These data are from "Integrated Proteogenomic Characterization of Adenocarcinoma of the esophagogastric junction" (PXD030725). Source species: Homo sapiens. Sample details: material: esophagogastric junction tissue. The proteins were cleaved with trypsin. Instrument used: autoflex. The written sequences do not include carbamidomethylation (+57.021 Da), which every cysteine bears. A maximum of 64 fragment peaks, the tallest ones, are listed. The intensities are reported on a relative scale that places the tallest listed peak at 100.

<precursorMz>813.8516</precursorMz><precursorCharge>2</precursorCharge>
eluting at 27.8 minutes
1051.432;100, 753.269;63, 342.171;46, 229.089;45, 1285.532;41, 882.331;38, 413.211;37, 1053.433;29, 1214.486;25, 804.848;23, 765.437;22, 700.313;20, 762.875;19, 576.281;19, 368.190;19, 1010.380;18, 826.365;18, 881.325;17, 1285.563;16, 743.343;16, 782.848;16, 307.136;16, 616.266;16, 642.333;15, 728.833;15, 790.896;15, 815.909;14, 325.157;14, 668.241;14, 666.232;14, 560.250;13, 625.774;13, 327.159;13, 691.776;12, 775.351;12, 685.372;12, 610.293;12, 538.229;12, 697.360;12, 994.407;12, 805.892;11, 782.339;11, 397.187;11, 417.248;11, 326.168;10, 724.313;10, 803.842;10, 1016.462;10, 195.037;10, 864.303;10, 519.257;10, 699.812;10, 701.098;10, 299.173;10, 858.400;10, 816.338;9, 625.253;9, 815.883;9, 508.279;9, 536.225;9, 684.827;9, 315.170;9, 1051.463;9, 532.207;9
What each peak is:
- 229.089: b2
- 325.157: b3-NH3
- 342.171: b3
- 413.211: b4
- 576.281: b5
- 616.266: b6-NH3
- 666.232: y5
- 699.812: y12(2+)
- 753.269: y6
- 804.848: precursor-H2O(2+)
- 864.303: y7-NH3
- 881.325: y7
- 994.407: y8
- 1051.432: y9
- 1214.486: y10
- 1285.532: y11
Peptide: NNIAYGLQSCEDDK
How sure: high
Theoretical neutral mass: 1625.6992 Da; Error: -6.5 ppm; Bonds covered: 8 of 13; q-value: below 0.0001; Taxon: Homo sapiens; Observed mass: 1625.689 Da; Order taken from the database: C10-K14